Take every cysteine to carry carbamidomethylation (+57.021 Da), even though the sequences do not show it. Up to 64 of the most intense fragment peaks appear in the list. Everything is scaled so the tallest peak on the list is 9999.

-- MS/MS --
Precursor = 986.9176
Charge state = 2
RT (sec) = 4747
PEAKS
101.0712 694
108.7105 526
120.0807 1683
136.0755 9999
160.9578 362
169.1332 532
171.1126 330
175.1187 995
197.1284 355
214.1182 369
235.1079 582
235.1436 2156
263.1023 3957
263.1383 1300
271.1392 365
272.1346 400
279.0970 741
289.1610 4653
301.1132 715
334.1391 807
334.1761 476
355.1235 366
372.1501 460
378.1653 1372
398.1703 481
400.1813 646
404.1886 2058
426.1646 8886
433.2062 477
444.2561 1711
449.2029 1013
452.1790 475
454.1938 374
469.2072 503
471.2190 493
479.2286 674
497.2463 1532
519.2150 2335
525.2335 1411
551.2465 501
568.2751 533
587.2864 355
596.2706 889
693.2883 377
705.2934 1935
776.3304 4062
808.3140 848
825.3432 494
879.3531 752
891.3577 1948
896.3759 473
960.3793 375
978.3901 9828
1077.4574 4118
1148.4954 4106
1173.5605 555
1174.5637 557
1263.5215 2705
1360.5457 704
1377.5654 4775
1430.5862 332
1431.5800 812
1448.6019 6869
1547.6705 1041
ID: FDYVANDAVSDAWDDNR (high, 99%)
PTMs: none | Formula: C85H117N23O32 | Error: -1.4 ppm | Cleavages seen: 15 of 16 | Neutral mass: 1971.821 Da
Fragment annotation:
136.08	Imm-Y
978.39	y8
426.16	b3
1448.60	y13
1377.57	y12
289.16	y2
1077.46	y9
1148.50	y10
776.33	y6
263.10	b2
1263.52	y11
519.22	y4
235.14	int YV-CO
404.19	y3
891.36	y7
705.29	y5
120.08	Imm-F
525.23	b4
378.17	int DYV
263.14	int YV
1547.67	y14
449.20	int DYVA
175.12	y1
596.27	b5
808.31	b7-NH3
1431.58	y13-NH3
879.35	b8-NH3
279.10	int DY
301.11	int AND
1360.55	y12-NH3
400.18	int VAND
235.11	a2
568.28	a5
825.34	b7
398.17	a3
334.18	int YVA
896.38	b8
372.15	int ANDA
272.13	y2-NH3
693.29	b6-NH3
960.38	y8-H2O
1430.59	y13-H2O
171.11	int VA

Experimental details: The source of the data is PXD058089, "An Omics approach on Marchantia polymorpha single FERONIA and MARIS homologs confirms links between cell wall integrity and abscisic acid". Source organism: Marchantia polymorpha. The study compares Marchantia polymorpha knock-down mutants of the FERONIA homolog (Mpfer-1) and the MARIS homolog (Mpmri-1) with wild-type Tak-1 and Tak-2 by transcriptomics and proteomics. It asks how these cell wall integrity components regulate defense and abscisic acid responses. Sample details: run type: fraction series; material: thallus with rhizoids; pooled conditions: Tak-1, Tak-2, Mpfer-1, Mpmri-1; extract: strong cation exchange fractionation; fraction: SCX fraction 5. Protease for the digest: trypsin. MS2 spectra: HCD, acquired on Q Exactive Plus.